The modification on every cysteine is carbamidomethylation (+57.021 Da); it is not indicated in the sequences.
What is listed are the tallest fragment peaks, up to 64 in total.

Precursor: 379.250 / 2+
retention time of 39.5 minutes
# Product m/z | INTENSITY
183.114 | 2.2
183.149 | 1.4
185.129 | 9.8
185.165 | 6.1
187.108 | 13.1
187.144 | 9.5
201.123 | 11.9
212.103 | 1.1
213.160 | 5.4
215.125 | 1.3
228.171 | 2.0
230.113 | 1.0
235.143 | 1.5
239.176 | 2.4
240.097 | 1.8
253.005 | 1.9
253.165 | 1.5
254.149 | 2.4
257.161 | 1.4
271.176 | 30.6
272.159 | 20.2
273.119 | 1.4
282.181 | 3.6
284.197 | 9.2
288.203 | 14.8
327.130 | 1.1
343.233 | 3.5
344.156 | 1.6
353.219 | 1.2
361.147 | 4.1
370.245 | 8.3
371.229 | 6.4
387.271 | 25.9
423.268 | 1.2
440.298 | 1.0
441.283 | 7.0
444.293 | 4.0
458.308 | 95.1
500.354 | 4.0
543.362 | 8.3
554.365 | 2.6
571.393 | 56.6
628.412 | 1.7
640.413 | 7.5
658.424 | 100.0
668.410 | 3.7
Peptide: VSIAVLR (confident, 99%)
Mods: none
Formula: C34H64N10O9
Calculated mass: 756.4858 Da
Backbone bonds with an ion: 5 of 6
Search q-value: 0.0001
Source protein: Dual specificity mitogen-activated protein kinase kinase 2 (MAP2K2, P36507)
Location: 173-179
Neutral mass: 756.485 Da
Peak annotations: 183.114 is internal-SI-H2O; 185.129 is internal-IA; 185.165 is internal-VL-CO; 187.108 is b2; 201.123 is internal-SI; 213.160 is internal-VL; 254.149 is internal-SIA-H2O; 271.176 is y2-NH3; 272.159 is internal-SIA; 282.181 is b3-H2O; 284.197 is internal-IAV; 288.203 is y2; 343.233 is a4; 353.219 is b4-H2O; 370.245 is precursor-H2O²⁺; 371.229 is b4; 387.271 is y3; 440.298 is y4-H2O; 441.283 is y4-NH3; 458.308 is y4; 554.365 is y5-NH3; 571.393 is y5; 640.413 is y6-H2O; 658.424 is y6

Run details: Taxon: Homo sapiens. Proteolytic enzyme: trypsin. Instrument used: Q Exactive. Fragmentation used: HCD.